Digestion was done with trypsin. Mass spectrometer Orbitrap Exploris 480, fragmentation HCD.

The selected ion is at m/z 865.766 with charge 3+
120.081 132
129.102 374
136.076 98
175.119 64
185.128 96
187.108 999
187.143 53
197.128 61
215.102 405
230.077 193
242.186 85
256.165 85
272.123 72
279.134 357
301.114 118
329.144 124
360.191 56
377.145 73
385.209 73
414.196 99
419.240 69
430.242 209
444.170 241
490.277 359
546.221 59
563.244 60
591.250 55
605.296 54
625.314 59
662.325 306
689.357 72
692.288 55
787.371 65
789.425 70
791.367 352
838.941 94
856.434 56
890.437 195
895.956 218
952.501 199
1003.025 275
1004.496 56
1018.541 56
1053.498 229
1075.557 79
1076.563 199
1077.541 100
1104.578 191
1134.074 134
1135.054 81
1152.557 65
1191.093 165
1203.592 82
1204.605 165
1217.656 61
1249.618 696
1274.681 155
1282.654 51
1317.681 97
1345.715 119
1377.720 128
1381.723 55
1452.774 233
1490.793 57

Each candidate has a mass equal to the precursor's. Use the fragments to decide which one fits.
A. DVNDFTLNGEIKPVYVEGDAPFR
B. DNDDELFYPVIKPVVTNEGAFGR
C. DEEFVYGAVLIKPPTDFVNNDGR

A
Matches (b and y ions) = 26 for A, 3 for B and 1 for C.

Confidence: secure
Interpreted peaks:
| m/z | ion |
|---|---|
| 120.081 | F immonium |
| 136.076 | Y immonium |
| 175.119 | y_1 |
| 187.108 | a_2 |
| 197.128 | internal PV |
| 215.102 | b_2 |
| 230.077 | internal ND |
| 242.186 | internal IK |
| 301.114 | internal NGE |
| 329.144 | b_3 |
| 360.191 | internal PVY |
| 377.145 | internal NDF |
| 414.196 | internal LNGE |
| 419.240 | y_3 |
| 444.170 | b_4 |
| 490.277 | y_4 |
| 563.244 | a_5 |
| 591.250 | b_5 |
| 605.296 | y_5 |
| 625.314 | y_11++ |
| 662.325 | y_6 |
| 689.357 | y_12++ |
| 692.288 | b_6 |
| 787.371 | b_7-H2O |
| 791.367 | y_7 |
| 838.941 | y_15++ |
| 890.437 | y_8 |
| 895.956 | y_16++ |
| 952.501 | y_17++ |
| 1003.025 | y_18++ |
| 1053.498 | y_9 |
| 1076.563 | y_19++ |
| 1134.074 | y_20++ |
| 1152.557 | y_10 |
| 1191.093 | y_21++ |
| 1249.618 | y_11 |
| 1377.720 | y_12 |
| 1490.793 | y_13 |